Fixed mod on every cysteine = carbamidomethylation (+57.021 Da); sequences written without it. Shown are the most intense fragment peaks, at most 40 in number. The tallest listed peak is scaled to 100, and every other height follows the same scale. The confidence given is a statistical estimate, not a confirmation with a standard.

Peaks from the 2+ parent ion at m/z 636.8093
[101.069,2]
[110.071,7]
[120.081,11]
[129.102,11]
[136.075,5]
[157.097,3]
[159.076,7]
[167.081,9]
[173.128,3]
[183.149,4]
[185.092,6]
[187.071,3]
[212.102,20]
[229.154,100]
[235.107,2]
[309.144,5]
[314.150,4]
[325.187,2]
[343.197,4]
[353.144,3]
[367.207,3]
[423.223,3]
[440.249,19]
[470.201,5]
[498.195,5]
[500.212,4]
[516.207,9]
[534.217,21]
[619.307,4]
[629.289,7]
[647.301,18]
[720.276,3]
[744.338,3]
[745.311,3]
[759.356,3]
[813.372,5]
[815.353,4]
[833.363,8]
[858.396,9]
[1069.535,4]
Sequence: DAPSFSDIPNPI (confidence 0.90)
PTMs: none | Formula: C57H85N13O20 | Theoretical neutral mass: 1271.6034 Da | Matched intensity: 71% | Bonds covered: 5 of 11 | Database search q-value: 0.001 | Protein: Alpha-S1-casein (CSN1S1, P02662) | Location: 190-201 | Taxon: Bos taurus | Observed mass: 1271.604 Da | Order taken from the database: D1-A2, P3-D7, P11-I12
Ion assignments:
mz,ion
120.081,imm(F)
157.097,internal PS-CO
159.076,a2
167.081,internal PS-H2O
185.092,internal PS
187.071,b2
212.102,internal PN
229.154,y2
235.107,internal SF
325.187,y3-H2O
343.197,y3
353.144,b4-H2O
423.223,y4-NH3
440.249,y4
500.212,b5-H2O
534.217,internal PSFSD
647.301,internal PSFSDI
720.276,b7
815.353,b8-H2O
833.363,b8

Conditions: Taxonomy: Mus musculus. The sample: extract: 80% acetonitrile supernatant, HLB solid phase extraction, reduced and alkylated peptides. The experiment did not involve protease digestion of the sample. Measurements were performed with Q Exactive as the instrument.